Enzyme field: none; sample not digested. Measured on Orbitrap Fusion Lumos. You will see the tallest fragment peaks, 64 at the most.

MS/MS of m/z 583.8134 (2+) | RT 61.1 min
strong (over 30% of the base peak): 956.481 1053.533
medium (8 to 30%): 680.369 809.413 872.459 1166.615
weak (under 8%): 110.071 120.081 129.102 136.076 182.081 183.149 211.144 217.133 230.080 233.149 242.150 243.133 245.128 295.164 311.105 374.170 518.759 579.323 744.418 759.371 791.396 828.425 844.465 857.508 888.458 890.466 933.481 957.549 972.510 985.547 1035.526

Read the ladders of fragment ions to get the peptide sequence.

Precursor at m/z 583.8134 and 2+, hence neutral mass 1165.612 Da.

y series, read from the C-terminus, starting from water plus a proton (19.018):
y1 182.081: +163.063 = Y
y2 295.164: +113.083 = L/I
y4 579.323: +284.159 = a gap (could be Q + R, in either order)
y5 680.369: +101.046 = T
y6 809.413: +129.044 = E
y7 956.481: +147.068 = F
y8 1053.533: +97.052 = P
MH+ exceeds the last y ion by 113.09, corresponding to L/I

Start at 1.007 (a proton) and follow the b series from the N-terminus:
b2 211.144: +210.137 = a gap (could be L/I + P, in either order)
b 872.459: +661.315 = a stretch that the mass alone does not identify
b 985.547: +113.088 = L/I
Final b -> MH+ less water: 163.06 = Y

From these steps alone: LPFET[gap 284.159]LY. Any L could be I.

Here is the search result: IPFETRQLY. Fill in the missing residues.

RQ weighs 284.160, for the gap of 284.159.
Calculated mass 1165.613 Da; observed 1165.612 Da.

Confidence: 99%
Annotated peaks: 182.08 is y1, 295.16 is y2, 579.32 is y4, 680.37 is y5, 809.41 is y6, 956.48 is y7, 1053.53 is y8, 211.14 is b2, 872.46 is b7, 985.55 is b8, 791.40 is y6-18, 1035.53 is y8-18, 518.76 is y8-17^2, 183.15 is a2, 844.47 is a7, 957.55 is a8, 1166.62 is precursor, 217.13 is PF-28 internal, 242.15 is QL internal, 245.13 is PF internal, 374.17 is PFE internal, 759.37 is PFETRQ internal, 120.08 is immonium F, 136.08 is immonium Y